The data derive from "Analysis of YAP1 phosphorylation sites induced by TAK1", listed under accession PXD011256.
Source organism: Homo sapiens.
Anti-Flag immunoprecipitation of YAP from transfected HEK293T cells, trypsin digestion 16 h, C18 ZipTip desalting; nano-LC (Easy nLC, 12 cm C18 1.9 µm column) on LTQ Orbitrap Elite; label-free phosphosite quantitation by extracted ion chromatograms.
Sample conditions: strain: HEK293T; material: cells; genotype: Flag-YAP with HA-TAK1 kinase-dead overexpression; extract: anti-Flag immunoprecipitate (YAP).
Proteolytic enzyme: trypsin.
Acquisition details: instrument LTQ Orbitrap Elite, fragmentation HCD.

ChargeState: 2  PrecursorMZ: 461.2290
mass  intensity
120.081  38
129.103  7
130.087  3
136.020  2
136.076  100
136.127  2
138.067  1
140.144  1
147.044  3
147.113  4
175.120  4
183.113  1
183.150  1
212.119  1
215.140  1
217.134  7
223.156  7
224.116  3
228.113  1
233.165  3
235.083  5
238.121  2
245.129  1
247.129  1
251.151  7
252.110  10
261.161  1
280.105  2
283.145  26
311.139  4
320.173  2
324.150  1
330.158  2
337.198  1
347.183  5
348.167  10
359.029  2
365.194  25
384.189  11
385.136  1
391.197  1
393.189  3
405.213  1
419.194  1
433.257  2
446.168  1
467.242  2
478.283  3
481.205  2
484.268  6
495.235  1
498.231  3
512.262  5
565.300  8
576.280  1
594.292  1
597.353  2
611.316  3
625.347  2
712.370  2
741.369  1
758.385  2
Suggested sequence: YFLNHID (0.80)
Identified fragments:
y2: 247.129
y3: 384.189
y4: 498.231
y5: 611.316
y6: 758.385
b2: 311.139
y4-NH3: 481.205
y5-NH3: 594.292
a2: 283.145
int(HI-CO): 223.156
int(NH-CO): 224.116
int(FL-CO): 233.165
int(HI): 251.151
int(NH): 252.110
int(FL): 261.161
int(LNH): 365.194
int(FLNH): 512.262
F immonium: 120.081
Y immonium: 136.076